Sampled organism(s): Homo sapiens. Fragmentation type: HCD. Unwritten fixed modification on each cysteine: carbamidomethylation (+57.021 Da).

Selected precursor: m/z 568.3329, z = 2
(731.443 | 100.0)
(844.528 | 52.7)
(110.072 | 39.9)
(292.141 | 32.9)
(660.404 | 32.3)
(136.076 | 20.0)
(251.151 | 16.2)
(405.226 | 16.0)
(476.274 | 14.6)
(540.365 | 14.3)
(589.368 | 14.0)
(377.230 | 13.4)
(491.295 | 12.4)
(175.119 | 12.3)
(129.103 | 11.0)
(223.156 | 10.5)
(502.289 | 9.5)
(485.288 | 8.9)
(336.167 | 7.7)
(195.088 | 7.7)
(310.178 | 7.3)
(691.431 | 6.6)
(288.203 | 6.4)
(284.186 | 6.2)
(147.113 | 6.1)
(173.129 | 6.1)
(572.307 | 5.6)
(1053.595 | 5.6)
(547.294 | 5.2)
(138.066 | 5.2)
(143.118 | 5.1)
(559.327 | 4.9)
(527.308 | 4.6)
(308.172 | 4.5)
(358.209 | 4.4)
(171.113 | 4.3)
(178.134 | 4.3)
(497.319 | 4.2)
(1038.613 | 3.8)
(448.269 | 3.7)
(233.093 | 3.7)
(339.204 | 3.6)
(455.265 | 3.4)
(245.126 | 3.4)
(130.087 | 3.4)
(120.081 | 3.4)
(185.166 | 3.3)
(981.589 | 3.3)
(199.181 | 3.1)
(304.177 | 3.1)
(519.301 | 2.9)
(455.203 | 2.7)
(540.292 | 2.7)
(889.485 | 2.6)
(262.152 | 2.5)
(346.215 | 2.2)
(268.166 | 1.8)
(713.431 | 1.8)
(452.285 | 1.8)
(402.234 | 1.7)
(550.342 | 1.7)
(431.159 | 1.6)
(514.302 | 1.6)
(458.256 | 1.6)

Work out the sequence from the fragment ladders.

For precursor m/z 568.3329 and charge 2+: neutral mass 1134.651 Da.

y series (read from the C-terminus; start 19.018, water plus a proton):
y1 175.119: +156.101 = R
y2 262.152: +87.033 = S
y(n) 589.368: +327.216 = an unresolved gap
y(n) 660.404: +71.036 = A
y(n) 731.443: +71.039 = A
y(n) 844.528: +113.085 = L/I
y(n) 981.589: +137.061 = H
y(n) 1038.613: +57.024 = G
Intact peptide (MH+) less the final y ion: 97.05 = P

b series (read from the N-terminus; start 1.007, a proton):
b(n) 292.141: +291.134 = perhaps Q + Y (order unknown)
b(n) 405.226: +113.085 = L/I
b(n) 547.294: +142.068 = possibly A + A

Reading, N- to C-terminus: PGHLAA[327.216]SR (unresolved stretches are given as masses). Mass does not tell L from I, so L stands for either.

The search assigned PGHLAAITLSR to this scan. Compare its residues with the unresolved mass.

The gap of 327.216 is ITL, calculated 327.216.
Peptide mass: 1134.651 Da (calculated).

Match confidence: 0.99
What each peak is: 175.12: y1 +R, 262.15: y2 +S, 589.37: y5 +ITL, 660.40: y6 +A, 731.44: y7 +A, 844.53: y8 +L, 981.59: y9 +H, 491.30: y9++, 1038.61: y10 +G, 292.14: b3 +PGH, 405.23: b4 +L, 547.29: b6 +AA, 245.13: y2-NH3, 358.21: y3-NH3, 713.43: y7-H2O, 458.26: b5-H2O, 377.23: a4, 519.30: a6, 559.33: p-H2O++, 195.09: int(GH), 223.16: int(HL-CO), 251.15: int(HL), 308.17: int(GHL), 110.07: immonium H